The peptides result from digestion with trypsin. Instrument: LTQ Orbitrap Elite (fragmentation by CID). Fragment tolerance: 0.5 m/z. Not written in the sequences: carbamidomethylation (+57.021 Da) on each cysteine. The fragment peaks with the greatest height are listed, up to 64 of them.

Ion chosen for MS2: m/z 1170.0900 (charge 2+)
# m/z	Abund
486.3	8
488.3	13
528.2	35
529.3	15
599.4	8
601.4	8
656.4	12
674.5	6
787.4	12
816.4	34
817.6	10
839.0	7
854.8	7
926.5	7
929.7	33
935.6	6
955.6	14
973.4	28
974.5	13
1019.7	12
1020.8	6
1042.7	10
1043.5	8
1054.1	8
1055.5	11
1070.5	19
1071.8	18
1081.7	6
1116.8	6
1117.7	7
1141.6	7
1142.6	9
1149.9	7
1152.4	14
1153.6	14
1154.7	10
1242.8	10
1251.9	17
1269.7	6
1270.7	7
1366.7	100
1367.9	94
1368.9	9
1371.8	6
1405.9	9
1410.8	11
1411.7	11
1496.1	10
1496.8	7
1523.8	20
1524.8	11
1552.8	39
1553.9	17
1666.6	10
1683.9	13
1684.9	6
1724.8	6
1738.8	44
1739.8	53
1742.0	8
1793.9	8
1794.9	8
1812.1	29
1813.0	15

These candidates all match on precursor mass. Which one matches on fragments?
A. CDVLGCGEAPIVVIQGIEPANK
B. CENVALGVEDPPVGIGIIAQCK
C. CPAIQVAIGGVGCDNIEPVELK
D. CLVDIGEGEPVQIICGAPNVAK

Result: D, CLVDIGEGEPVQIICGAPNVAK.

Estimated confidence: almost certain
Peak labels:
488.3  b4
528.2  y5
529.3  y5 isotope
599.4  y6
601.4  b5
656.4  y7
787.4  b7
816.4  y8
817.6  y8 isotope
926.5  y18(2+)
929.7  y9
955.6  b9-18
973.4  b9
974.5  b9 isotope
1042.7  y10
1043.5  y10 isotope
1070.5  b10
1141.6  a11
1153.6  y11-17
1154.7  y11-17 isotope
1366.7  y13
1367.9  y13 isotope
1410.8  b13
1411.7  b13 isotope
1523.8  b14
1524.8  b14 isotope
1552.8  y15
1553.9  y15 isotope
1683.9  b15
1684.9  b15 isotope
1738.8  y17
1739.8  y17 isotope
1793.9  b17-18
1812.1  b17
1813.0  b17 isotope